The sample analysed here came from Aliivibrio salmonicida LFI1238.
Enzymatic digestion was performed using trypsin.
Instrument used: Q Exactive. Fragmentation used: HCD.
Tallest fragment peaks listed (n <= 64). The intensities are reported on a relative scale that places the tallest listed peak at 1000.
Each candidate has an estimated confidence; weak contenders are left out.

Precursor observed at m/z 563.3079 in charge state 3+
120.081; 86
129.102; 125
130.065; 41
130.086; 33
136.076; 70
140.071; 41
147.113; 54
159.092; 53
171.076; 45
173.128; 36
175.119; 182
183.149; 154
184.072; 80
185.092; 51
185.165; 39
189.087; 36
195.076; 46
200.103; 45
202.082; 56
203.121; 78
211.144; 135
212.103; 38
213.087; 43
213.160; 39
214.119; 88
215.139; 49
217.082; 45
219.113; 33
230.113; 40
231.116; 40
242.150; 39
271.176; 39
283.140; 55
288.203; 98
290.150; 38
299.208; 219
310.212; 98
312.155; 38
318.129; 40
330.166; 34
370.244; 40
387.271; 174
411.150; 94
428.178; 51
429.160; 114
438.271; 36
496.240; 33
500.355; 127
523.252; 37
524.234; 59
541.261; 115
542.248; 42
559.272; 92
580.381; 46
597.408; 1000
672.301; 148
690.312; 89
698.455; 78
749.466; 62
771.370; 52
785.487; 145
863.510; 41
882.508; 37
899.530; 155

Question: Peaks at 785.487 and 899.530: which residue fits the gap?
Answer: The residue mass of asparagine (N) is 114.043, which matches the gap of 114.043.

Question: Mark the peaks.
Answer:
y1: 175.119
y2: 288.203
y3: 387.271
y4: 500.355
y5: 597.408
y5++: 299.208
y6: 698.455
y7: 785.487
y8: 899.530
b2: 230.113
b5: 559.272
b6: 690.312
y2-NH3: 271.176
y3-NH3: 370.244
y5-NH3: 580.381
y8-NH3: 882.508
b2-H2O: 212.103
b2-NH3: 213.087
b4-H2O: 428.178
b4-NH3: 429.160
b5-H2O: 541.261
b5-NH3: 542.248
b6-H2O: 672.301
b7-H2O: 771.370
internal ST-H2O: 171.076
internal PI-CO: 183.149
internal NS-H2O: 184.072
internal IV-CO: 185.165
internal ST: 189.087
internal NS: 202.082
internal MV-CO: 203.121
internal PI: 211.144
internal IV: 213.160
internal VN: 214.119
internal TL: 215.139
internal TD: 217.082
internal MV: 231.116
internal PIV: 310.212
internal DTL-H2O: 312.155
internal TDT: 318.129
internal DTL: 330.166

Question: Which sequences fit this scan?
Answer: QTDTLMVNSTPIVIR
Estimated probability: 99%
Runners-up: nothing close